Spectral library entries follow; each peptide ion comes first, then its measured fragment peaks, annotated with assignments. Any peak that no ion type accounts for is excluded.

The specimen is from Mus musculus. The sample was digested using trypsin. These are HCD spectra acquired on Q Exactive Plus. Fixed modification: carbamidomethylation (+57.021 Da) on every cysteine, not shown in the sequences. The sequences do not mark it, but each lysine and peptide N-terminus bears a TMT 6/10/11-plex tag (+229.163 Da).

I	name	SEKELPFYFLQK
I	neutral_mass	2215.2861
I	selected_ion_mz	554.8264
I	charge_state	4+
M/Z|Intensity|Ion
101.071|2|imm Q
120.080|100|imm F
136.075|77|imm Y
217.132|8|internal-PF-CO
230.169|28|cleaved tag
233.164|10|internal-FL-CO
242.148|2|internal-LQ
244.156|9|y2-NH3²⁺
245.127|5|internal-PF
252.669|1|y2²⁺
261.158|2|internal-FL
309.211|2|y3²⁺
376.274|53|y1
402.254|5|b3²⁺
408.191|3|internal-PFY
446.242|2|b2
466.774|58|b4²⁺
486.323|4|y2-H2O
487.304|21|y2-NH3
504.332|63|y2
523.316|79|b5²⁺
571.842|24|b6²⁺
600.389|2|y3-NH3
617.415|26|y3
645.375|98|b7²⁺
726.906|35|b8²⁺
764.482|9|y4
800.440|8|b9²⁺
932.541|5|b4
1017.626|2|a5
1045.622|6|b5
Probability: 0.99

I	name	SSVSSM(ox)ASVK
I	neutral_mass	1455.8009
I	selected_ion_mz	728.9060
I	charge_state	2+
M/Z|Intensity|Ion
230.169|23|cleaved tag
289.206|4|a1
317.202|6|b1
376.239|3|a2
376.274|15|y1
386.223|1|b2-H2O
404.233|9|b2
475.307|9|a3
475.343|5|y2
503.301|8|b3
562.337|1|a4
562.375|5|y3
590.333|5|b4
633.412|4|y4
649.368|4|a5
677.364|4|b5
696.906|100|prec-CH4SO²⁺
716.448|3|y5-CH4SO
719.901|2|prec-H2O²⁺
803.480|3|y6-CH4SO
831.439|4|b7-CH4SO
890.513|5|y7-CH4SO
918.468|3|b8-CH4SO
954.504|1|y7
989.576|1|y8-CH4SO
1017.536|1|b9-CH4SO
1076.611|2|y9-CH4SO
Probability: 0.99

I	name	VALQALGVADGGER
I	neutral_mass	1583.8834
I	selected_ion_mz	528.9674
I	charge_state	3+
M/Z|Intensity|Ion
101.071|21|imm Q
102.055|3|imm E
112.087|3|imm R-NH3
115.050|3|internal-GG
143.118|4|internal-LG-CO
157.097|7|internal-GV
157.133|5|internal-AL-CO
158.092|10|y1-NH3
171.112|4|internal-LG
175.118|34|y1
185.128|3|internal-AL
187.071|5|internal-AD
228.133|2|internal-GVA
230.076|5|internal-DGG
230.169|11|cleaved tag
242.149|5|internal-LQ
244.092|5|internal-ADG
287.134|3|y2-NH3
301.243|8|a1
329.237|20|b1
344.155|4|y3-NH3
361.181|4|y3
372.279|3|a2
400.274|75|b2
401.176|10|y4-NH3
418.203|100|y4
485.363|7|a3
513.358|83|b3
516.202|5|y5-NH3
533.230|23|y5
587.241|4|y6-NH3
604.266|44|y6
613.421|9|a4
641.416|93|b4
684.458|7|a5
695.426|3|b5-NH3
703.334|14|y7
712.452|80|b5
742.344|3|y8-H2O
743.335|3|y8-NH3
760.355|70|y8
825.537|6|b6
873.437|8|y9
882.557|18|b7
944.475|6|y10
Probability: 0.99

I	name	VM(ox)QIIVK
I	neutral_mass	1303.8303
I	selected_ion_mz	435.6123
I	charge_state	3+
M/Z|Intensity|Ion
230.169|100|cleaved tag
301.242|5|a1
329.237|15|b1
376.274|71|y1
412.274|7|b2-CH4SO
475.342|37|y2
476.272|18|b2
540.335|8|b3-CH4SO
576.335|5|a3
588.427|17|y3
604.329|23|b3
Probability: 0.90

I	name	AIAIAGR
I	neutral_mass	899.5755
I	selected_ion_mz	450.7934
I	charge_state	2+
M/Z|Intensity|Ion
112.087|13|imm R-NH3
157.108|4|y1-H2O
157.133|8|internal-IA-CO
158.092|50|y1-NH3
175.118|67|y1
185.128|12|internal-IA
215.113|29|y2-NH3
230.169|73|cleaved tag
232.140|7|y2
256.164|10|internal-AIA
273.211|20|a1
286.150|21|y3-NH3
298.211|6|internal-IAI
301.206|45|b1
303.176|9|y3
313.186|2|internal-AIAG
386.295|10|a2
399.234|8|y4-NH3
414.290|36|b2
416.261|7|y4
441.787|4|prec-H2O²⁺
457.331|5|a3
470.270|2|y5-NH3
485.327|100|b3
487.297|16|y5
570.416|5|a4
598.411|48|b4
600.380|18|y6
669.447|19|b5
Probability: 0.98